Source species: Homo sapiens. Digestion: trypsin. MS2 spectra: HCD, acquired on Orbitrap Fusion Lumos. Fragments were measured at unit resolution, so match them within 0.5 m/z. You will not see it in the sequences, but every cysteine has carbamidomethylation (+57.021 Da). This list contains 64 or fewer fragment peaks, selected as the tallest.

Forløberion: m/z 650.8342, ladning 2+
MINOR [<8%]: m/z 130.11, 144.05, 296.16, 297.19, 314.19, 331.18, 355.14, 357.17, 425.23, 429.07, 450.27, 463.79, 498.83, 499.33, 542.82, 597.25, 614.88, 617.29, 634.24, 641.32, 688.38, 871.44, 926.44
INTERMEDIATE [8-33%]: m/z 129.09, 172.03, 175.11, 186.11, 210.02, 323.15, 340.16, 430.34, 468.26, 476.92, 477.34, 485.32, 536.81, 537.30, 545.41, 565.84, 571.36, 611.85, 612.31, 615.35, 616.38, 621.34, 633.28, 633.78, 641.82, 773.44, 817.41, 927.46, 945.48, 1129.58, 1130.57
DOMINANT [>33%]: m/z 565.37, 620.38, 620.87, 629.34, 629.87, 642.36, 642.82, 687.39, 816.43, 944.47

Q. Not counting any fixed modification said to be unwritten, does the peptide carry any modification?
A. Affirmative: carbamylation on the N-terminus.

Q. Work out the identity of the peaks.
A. 175.11 -> y1 +R | 430.34 -> y4 +AAL | 545.41 -> y5 +D | 616.38 -> y6 +A | 687.39 -> y7 +A | 816.43 -> y8 +E | 944.47 -> y9 +Q | 536.81 -> y10++ +K | 1129.58 -> y11 +G | 565.37 -> y11++ | 172.03 -> b1 +[Carbamyl]-Q | 357.17 -> b3 +GK | 485.32 -> b4 +Q | 871.44 -> b8 | 926.44 -> y9-H2O | 927.46 -> y9-NH3 | 463.79 -> y9-H2O++ | 340.16 -> b3-NH3 | 468.26 -> b4-NH3 | 597.25 -> b5-NH3 | 144.05 -> a1 | 641.82 -> parent-H2O++ | 617.29 -> y6 isotope | 688.38 -> y7 isotope | 817.41 -> y8 isotope | 945.48 -> y9 isotope | 1130.57 -> y11 isotope

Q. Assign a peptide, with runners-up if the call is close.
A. {"[Carbamyl]-QGKQEAADAALR": "90%"}

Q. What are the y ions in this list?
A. y1, y4, y5, y6, y7, y8, y9, y10 and y11.

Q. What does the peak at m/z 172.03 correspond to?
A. Peak m/z 172.03 -> b1: the first residue (Q), charge 1+.

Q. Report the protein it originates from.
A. Double-stranded RNA-specific adenosine deaminase (ADAR, P55265), residues 779 to 790.